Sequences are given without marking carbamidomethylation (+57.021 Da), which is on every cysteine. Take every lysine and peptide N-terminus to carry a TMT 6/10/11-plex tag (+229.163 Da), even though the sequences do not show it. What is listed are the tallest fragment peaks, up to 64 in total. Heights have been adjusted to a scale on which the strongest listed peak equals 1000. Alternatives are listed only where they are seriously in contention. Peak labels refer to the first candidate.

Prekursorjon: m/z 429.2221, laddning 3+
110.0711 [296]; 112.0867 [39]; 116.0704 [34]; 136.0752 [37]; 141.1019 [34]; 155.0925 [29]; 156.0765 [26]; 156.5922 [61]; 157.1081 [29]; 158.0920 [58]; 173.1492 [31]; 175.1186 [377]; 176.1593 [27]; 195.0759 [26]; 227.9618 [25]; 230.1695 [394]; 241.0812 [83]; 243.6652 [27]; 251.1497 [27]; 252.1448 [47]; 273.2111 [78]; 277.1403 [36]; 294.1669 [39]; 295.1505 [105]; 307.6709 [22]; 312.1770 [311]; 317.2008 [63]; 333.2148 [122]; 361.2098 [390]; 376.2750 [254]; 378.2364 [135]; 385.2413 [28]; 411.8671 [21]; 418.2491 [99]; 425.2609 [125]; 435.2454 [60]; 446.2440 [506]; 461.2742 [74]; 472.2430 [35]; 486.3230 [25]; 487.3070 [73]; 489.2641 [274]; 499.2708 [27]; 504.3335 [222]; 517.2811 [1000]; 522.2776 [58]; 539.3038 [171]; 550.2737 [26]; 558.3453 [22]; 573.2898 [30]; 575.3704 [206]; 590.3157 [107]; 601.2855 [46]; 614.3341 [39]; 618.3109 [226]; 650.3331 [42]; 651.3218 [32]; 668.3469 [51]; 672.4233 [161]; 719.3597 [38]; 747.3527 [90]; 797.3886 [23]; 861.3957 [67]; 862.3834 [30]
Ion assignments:
y1 +R: 175.12
y2 +H: 312.18
y2 2+: 156.59
y3 +I: 425.26
y4 +N: 539.30
y5 +E: 668.35
y6 +E: 797.39
b1 +M: 361.21
b2 +Q: 489.26
b3 +E: 618.31
b4 +E: 747.35
b5 +N: 861.40
y1-H2O: 157.11
y1-NH3: 158.09
y2-H2O: 294.17
y2-NH3: 295.15
y4-NH3: 522.28
y5-H2O: 650.33
y5-NH3: 651.32
b2-NH3: 472.24
b3-NH3: 601.29
a1: 333.21
a2: 461.27
a3: 590.32
a4: 719.36
internal IH: 251.15
Imm-H: 110.07
Imm-R-NH3: 112.09
whole tag: 230.17
Best candidate: MQEENIHR [0.99]
PTMs: only the fixed ones
Monoisotopic mass: 1284.6448 Da
Precursor mass error: -0.2 ppm
Matched intensity: 51%
Backbone bonds with an ion: 7 of 7
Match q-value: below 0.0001
Protein match: DNA-directed RNA polymerases I, II, and III subunit RPABC1 (Polr2E, Q7JZF5)
Location: 94-101
Precursor neutral mass: 1284.644 Da

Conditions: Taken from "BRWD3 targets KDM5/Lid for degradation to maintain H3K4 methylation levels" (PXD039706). The biological source of the sample is Drosophila melanogaster. Experimental condition: material: embryos; time: 18-24 h after egg laying; extract: anti-HA immunoprecipitation; mixed conditions: BRWD3-HA IP and Oregon-R control IP, 3 replicates each. Enzyme: trypsin. Fragmentation was carried out by HCD, with Orbitrap Fusion as the instrument.